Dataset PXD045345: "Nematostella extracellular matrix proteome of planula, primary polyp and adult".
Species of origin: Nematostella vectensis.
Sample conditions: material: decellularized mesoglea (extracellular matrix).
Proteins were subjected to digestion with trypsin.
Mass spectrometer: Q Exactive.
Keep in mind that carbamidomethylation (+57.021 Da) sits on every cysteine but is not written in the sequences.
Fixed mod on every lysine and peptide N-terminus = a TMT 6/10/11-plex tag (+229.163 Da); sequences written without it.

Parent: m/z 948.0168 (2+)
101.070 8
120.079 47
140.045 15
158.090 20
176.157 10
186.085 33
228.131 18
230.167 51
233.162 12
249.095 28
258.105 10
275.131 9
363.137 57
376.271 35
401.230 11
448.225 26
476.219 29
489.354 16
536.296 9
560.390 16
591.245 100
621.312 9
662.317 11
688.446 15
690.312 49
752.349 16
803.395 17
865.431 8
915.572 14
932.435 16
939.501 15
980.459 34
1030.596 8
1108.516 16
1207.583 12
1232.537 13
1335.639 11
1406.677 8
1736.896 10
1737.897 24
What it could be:
1. GNYGMLDQVQALK (99%)
Share of listed intensity explained: 36% | Backbone bonds with an ion: 10 of 12 | Source protein: Carboxylic ester hydrolase (NEMVEDRAFT_v1g171912, A7SLM1) | Taxon: Nematostella vectensis | Order taken from the database: G1-N2, Y3-G4
Peak labels: y1 = 376.271; y2 = 489.354; y3 = 560.390; y4 = 688.446; y6 = 915.572; y7 = 1030.596; b2 = 401.230; b4 = 621.312; b5 = 752.349; b6 = 865.431; b7 = 980.459; b8 = 1108.516; b9 = 1207.583; b10 = 1335.639; b11 = 1406.677; a3 = 536.296; prec-NH3++ = 939.501; Q immonium = 101.070; whole tag = 230.167